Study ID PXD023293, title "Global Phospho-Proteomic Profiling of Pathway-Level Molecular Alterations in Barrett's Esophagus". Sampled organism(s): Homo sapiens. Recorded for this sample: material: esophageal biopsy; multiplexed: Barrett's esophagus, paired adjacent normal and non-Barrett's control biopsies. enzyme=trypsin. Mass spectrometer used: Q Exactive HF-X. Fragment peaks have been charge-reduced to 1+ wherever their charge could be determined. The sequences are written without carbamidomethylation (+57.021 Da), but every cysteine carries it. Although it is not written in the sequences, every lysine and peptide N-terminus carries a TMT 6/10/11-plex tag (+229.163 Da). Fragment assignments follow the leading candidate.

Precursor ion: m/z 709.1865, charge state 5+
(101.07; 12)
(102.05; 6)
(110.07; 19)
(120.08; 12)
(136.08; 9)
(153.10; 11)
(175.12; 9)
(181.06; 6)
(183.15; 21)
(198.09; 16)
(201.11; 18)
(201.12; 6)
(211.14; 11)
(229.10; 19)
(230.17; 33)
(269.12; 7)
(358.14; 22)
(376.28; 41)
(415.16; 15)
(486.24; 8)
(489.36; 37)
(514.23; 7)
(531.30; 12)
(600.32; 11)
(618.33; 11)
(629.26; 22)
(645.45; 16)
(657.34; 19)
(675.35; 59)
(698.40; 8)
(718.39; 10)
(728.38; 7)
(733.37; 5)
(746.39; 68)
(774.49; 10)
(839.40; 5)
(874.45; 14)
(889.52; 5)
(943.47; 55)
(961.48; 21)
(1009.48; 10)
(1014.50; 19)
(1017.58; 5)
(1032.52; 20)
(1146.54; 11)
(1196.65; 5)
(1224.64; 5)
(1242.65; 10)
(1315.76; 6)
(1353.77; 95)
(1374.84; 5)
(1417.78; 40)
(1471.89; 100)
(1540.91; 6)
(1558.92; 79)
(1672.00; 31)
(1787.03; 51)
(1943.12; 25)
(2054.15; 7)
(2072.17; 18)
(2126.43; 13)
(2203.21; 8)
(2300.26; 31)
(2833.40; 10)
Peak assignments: 101.07 (imm. Q), 102.05 (imm. E), 183.15 (internal-PL-CO), 201.11 (internal-PM-CO), 201.12 (internal-IS), 211.14 (internal-PL), 229.10 (internal-PM), 230.17 (intact tag), 358.14 (internal-PME), 376.28 (y1), 415.16 (internal-PMEG), 489.36 (y2), 514.23 (internal-PMEGV), 531.30 (b3), 600.32 (b4-H2O), 618.33 (b4), 629.26 (internal-PMEGVD), 645.45 (y4), 657.34 (b5-H2O), 675.35 (b5), 698.40 (internal-PKQD), 718.39 (a6), 728.38 (b6-H2O), 746.39 (b6), 774.49 (y5), 874.45 (b7), 889.52 (y6), 943.47 (b8-H2O), 961.48 (b8), 1014.50 (b9-H2O), 1017.58 (y7), 1032.52 (b9), 1224.64 (b11-H2O), 1242.65 (b11), 1374.84 (y8), 1471.89 (y9), 1540.91 (y10-H2O), 1558.92 (y10), 1672.00 (y11), 1787.03 (y12), 1943.12 (y14), 2054.15 (y15-H2O), 2072.17 (y15), 2203.21 (y16), 2300.26 (y17)
Rank 1: ATESGAQSAPLPMEGVDISPKQDEGVLK 99%
PTMs: only the fixed ones
Elemental formula: C145[13C]12H260N35[15N]3O51S
Monoisotopic mass: 3540.8954 Da
Precursor error: +0.2 ppm
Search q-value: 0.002
Protein: Peptidyl-prolyl cis-trans isomerase FKBP4 (FKBP4, Q02790)
Protein positions: 8-35
Protein's organism: Homo sapiens
Measured neutral mass: 3540.896 Da